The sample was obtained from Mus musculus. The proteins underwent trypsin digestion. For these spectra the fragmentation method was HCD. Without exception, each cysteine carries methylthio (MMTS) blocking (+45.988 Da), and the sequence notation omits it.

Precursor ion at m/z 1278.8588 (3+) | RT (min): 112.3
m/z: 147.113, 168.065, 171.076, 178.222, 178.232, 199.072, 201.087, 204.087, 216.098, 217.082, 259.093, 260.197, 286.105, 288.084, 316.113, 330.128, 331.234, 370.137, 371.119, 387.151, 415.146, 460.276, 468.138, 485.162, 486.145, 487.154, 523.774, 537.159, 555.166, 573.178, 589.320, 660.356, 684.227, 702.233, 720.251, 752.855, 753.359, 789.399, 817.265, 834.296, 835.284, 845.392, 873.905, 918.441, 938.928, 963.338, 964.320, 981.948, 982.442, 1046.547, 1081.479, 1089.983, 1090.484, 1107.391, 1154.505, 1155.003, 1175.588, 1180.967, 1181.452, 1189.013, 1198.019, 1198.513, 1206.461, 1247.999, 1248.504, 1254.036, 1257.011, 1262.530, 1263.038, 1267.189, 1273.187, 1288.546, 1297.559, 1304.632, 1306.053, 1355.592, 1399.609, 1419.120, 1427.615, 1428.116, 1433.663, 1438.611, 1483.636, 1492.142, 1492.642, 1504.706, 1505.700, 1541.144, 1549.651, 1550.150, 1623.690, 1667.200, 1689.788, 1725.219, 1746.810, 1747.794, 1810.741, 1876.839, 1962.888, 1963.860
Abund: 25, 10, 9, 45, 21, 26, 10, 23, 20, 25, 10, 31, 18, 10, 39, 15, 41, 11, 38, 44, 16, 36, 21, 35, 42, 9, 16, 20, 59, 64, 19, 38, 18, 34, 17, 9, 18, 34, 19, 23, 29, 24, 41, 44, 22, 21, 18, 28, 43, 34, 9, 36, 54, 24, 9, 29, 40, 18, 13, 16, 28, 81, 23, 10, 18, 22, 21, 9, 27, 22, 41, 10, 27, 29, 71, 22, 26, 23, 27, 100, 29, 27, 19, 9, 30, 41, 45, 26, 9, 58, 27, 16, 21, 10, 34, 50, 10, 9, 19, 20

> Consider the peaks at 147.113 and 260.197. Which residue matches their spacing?
The match is leucine or isoleucine (L/I): gap 113.084, residue mass 113.084.

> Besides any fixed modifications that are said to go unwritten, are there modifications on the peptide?
No modifications to list.

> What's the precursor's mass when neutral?
It comes to 3833.555 Da, via (m/z − 1.00728) × 3.

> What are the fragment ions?
147.113 y1 +K | 260.197 y2 +L | 331.234 y3 +A | 460.276 y4 +E | 589.320 y5 +E | 660.356 y6 +A | 789.399 y7 +E | 918.441 y8 +E | 1046.547 y9 +K | 523.774 y9^2 | 1175.588 y10 +E | 1304.632 y11 +E | 1433.663 y12 +E | 1504.706 y13 +A | 752.855 y13^2 | 1689.788 y15 +GQ | 845.392 y15^2 | 1746.810 y16 +G | 873.905 y16^2 | 1962.888 y18 +SE | 981.948 y18^2 | 1089.983 y20^2 +SE | 1154.505 y21^2 +E | 1198.019 y22^2 +S | 1262.530 y23^2 +E | 1306.053 y24^2 +S | 1355.592 y25^2 +V | 1427.615 y27^2 +GS | 1492.142 y28^2 +E | 1549.651 y29^2 +D | 216.098 b2 +QS | 1081.479 y20-17^2 | 1189.013 y22-18^2 | 1254.036 y23-17^2 | 1297.559 y24-17^2 | 1419.120 y27-17^2 | 1483.636 y28-17^2 | 1541.144 y29-17^2 | 199.072 b2-17 | 370.137 b4-18 | 371.119 b4-17 | 485.162 b5-18 | 486.145 b5-17 | 573.178 b6-17 | 720.251 b7-17 | 834.296 b8-18 | 835.284 b8-17 | 963.338 b9-18 | 964.320 b9-17 | 1107.391 b11-18 | 1206.461 b12-18 | 1273.187 p-17^3 | 201.087 int AE | 217.082 int SE | 259.093 int EE | 288.084 int GDD | 330.128 int AEE | 982.442 y18^2 13C | 1090.484 y20^2 13C | 1492.642 y28^2 13C | 1505.700 y13 13C

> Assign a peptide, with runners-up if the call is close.
QSGDDSFDEGSVSESESESEGGQAEEEKEEAEEALK
Posterior probability: 99%